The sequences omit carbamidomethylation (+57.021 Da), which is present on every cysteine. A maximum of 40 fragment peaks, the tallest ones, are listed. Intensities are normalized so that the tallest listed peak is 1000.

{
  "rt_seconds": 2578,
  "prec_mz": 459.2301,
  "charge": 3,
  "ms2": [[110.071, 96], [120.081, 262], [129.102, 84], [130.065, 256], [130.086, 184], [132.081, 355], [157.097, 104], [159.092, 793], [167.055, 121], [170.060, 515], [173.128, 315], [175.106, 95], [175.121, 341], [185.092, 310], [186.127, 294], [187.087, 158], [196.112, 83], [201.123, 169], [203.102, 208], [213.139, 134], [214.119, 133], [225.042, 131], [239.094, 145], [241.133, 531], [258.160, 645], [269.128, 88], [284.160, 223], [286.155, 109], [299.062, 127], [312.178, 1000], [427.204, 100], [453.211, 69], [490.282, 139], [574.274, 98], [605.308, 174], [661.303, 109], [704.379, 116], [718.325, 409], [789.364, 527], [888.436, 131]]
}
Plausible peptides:
1. WVTTVAGSFDHR - 0.99
Modified residues: none
Molecular formula: C62H90N18O18
Backbone bonds with an ion: 9 of 11
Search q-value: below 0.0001
Measured neutral mass: 1374.668 Da
Fragment annotation:
110.071,immonium H
120.081,immonium F
159.092,immonium W
173.128,internal VT-CO
175.106,internal TT-CO
175.121,y1
185.092,internal TT-H2O
201.123,internal VT
203.102,internal TT
258.160,a2
286.155,b2
312.178,y2
427.204,y3
574.274,y4
661.303,y5
718.325,y6
789.364,y7
888.436,y8

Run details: The material is from Microbacterium sp. Experimental condition: strain: HG3. Cleaved with trypsin. For these measurements the instrument was Q Exactive HF.